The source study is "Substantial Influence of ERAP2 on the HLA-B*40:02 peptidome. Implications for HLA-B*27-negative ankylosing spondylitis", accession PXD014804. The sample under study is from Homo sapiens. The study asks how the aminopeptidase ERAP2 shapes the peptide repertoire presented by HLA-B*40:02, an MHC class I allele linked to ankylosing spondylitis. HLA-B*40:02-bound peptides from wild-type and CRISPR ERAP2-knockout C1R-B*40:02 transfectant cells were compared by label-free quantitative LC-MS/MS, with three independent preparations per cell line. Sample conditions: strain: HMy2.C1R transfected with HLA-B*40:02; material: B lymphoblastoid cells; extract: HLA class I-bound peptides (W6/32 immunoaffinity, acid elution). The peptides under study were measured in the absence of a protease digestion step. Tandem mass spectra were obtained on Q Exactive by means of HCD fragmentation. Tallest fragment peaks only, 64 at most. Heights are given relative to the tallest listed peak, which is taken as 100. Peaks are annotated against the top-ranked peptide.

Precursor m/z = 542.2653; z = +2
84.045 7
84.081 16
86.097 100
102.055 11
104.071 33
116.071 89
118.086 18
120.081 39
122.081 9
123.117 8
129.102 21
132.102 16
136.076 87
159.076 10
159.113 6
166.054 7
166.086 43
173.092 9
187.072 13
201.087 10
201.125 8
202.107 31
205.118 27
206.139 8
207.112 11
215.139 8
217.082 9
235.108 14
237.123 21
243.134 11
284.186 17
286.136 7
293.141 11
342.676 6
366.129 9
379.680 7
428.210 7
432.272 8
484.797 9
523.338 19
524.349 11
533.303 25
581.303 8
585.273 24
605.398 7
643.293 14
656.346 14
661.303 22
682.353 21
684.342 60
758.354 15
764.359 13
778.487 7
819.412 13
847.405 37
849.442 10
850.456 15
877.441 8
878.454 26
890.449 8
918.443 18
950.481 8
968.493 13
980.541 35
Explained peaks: y1 166.09 | y2 237.12 | b5 585.27 | b5^2+ 293.14 | b6 684.34 | b6^2+ 342.68 | b7 847.41 | b8 918.44 | a6 656.35 | a7 819.41 | a8 890.45 | Imm-Q-17 84.05 | Imm-F 120.08 | Imm-Y 136.08
First choice: RQGDQVYAF
Conf.: 70%
Competing matches: something else, 30%